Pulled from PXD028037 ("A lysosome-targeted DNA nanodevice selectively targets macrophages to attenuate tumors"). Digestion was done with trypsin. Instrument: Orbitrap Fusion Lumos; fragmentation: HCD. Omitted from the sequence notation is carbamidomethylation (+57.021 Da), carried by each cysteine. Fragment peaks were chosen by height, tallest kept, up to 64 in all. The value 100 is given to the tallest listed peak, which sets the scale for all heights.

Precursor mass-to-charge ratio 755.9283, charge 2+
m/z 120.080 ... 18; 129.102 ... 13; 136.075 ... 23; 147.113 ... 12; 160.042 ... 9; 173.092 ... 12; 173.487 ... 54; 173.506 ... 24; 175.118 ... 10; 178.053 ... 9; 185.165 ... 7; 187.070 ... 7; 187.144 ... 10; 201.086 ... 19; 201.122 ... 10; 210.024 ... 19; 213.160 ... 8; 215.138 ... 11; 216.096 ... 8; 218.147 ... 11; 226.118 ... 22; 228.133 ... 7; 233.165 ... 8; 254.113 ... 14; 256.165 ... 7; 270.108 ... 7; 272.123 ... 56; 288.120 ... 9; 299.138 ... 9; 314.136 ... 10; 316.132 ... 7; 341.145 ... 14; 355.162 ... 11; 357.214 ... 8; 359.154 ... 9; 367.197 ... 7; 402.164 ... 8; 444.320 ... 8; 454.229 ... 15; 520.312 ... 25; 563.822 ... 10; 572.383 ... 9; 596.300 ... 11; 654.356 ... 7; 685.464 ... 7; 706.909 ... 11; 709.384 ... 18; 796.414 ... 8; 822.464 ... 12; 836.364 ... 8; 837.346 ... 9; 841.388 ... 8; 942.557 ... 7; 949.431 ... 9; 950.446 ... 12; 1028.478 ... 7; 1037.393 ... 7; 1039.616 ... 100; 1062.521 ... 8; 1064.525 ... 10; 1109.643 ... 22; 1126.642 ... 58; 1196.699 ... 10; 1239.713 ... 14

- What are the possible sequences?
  {"EAALSPEQIQILAK": "99%"}

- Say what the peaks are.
  y1-H2O at 129.102; y1 at 147.113; a2 at 173.092; b2 at 201.086; y2-NH3 at 201.122; y2 at 218.147; b3-H2O at 254.113; internal-AAL at 256.165; b3 at 272.123; internal-SPE at 314.136; internal-PEQ at 355.162; b4-H2O at 367.197; y4 at 444.320; b5-H2O at 454.229; y9++ at 520.312; y10++ at 563.822; y5 at 572.383; internal-PEQIQ at 596.300; y6 at 685.464; internal-PEQIQI at 709.384; y8 at 942.557; y9 at 1039.616; y10 at 1126.642; y11 at 1239.713

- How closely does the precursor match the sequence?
  The calculated value is m/z 755.9274, and the resulting error is +1.2 ppm.